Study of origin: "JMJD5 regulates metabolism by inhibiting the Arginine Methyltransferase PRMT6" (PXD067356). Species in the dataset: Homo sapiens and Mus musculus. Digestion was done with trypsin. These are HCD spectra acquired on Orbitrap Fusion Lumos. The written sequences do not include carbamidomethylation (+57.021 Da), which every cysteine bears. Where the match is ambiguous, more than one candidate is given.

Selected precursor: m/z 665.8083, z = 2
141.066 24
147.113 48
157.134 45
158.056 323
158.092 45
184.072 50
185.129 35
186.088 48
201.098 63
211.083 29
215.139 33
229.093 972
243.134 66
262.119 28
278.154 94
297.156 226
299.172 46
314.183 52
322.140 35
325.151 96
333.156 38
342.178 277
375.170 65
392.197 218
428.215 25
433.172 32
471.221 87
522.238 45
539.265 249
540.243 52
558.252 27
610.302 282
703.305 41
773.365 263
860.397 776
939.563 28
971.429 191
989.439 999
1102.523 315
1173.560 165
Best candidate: (carb)-NALESYAFNMK [probable, 90%]
Modifications: carbamylation on the N-terminus
Chemical formula: C58H87N15O19S
Intensity explained: 92%
Cleavages seen: 10 of 10
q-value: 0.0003
Peak assignments:
mz,ion
147.113,y(1)
157.134,internal-AL-28
158.056,b(1)
185.129,internal-AL
201.098,a(2)
211.083,b(2)-18
215.139,internal-LE-28
229.093,b(2)
243.134,internal-LE
262.119,internal-FN
278.154,y(2)
314.183,a(3)
322.140,internal-SYA
325.151,b(3)-17
333.156,internal-AFN
342.178,b(3)
375.170,y(3)-17
392.197,y(3)
471.221,b(4)
522.238,y(4)-17
539.265,y(4)
540.243,b(5)-18
558.252,b(5)
610.302,y(5)
703.305,b(6)-18
773.365,y(6)
860.397,y(7)
971.429,y(8)-18
989.439,y(8)
1102.523,y(9)
1173.560,y(10)